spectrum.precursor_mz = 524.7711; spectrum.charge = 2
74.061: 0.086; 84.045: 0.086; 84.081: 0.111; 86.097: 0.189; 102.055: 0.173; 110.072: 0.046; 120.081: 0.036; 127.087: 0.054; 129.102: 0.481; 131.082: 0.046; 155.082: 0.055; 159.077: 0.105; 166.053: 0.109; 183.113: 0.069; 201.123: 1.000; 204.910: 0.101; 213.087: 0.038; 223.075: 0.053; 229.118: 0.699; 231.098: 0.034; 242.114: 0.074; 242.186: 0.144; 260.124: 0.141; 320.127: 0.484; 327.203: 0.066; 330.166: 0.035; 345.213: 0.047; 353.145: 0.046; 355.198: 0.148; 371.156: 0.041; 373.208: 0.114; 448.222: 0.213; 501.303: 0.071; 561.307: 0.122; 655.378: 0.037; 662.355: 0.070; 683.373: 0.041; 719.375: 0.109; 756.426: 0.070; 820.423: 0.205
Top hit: VETGTLKPGM(ox)
ID confidence: fairly high, 95%
Mods: oxidation on M10 | Elemental formula: C44H77N11O16S | Share of listed intensity explained: 79% | Measured neutral mass: 1047.528 Da | Residues the ladder does not order: V1-E2
Identified fragments:
74.061: 0.086 = immonium T; 84.045: 0.086 = immonium E-18; 84.081: 0.111 = immonium K-17; 86.097: 0.189 = immonium L/I; 102.055: 0.173 = immonium E; 110.072: 0.046 = n/a; 120.081: 0.036 = n/a; 127.087: 0.054 = PG-28 internal; 129.102: 0.481 = n/a; 131.082: 0.046 = n/a; 155.082: 0.055 = PG internal; 159.077: 0.105 = y2-64; 166.053: 0.109 = y1; 183.113: 0.069 = n/a; 201.123: 1.000 = a2; 204.910: 0.101 = n/a; 213.087: 0.038 = ET-18 internal; 223.075: 0.053 = y2; 229.118: 0.699 = b2; 231.098: 0.034 = ET internal; 242.114: 0.074 = TGT-18 internal; 242.186: 0.144 = LK internal; 260.124: 0.141 = TGT internal; 320.127: 0.484 = y3; 327.203: 0.066 = n/a; 330.166: 0.035 = b3; 345.213: 0.047 = n/a; 353.145: 0.046 = n/a; 355.198: 0.148 = n/a; 371.156: 0.041 = n/a; 373.208: 0.114 = TGTL internal; 448.222: 0.213 = y4; 501.303: 0.071 = n/a; 561.307: 0.122 = y5; 655.378: 0.037 = y7-64; 662.355: 0.070 = y6; 683.373: 0.041 = n/a; 719.375: 0.109 = y7; 756.426: 0.070 = y8-64; 820.423: 0.205 = y8

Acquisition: Peptides were generated by digestion with trypsin. The instrument used was Q Exactive.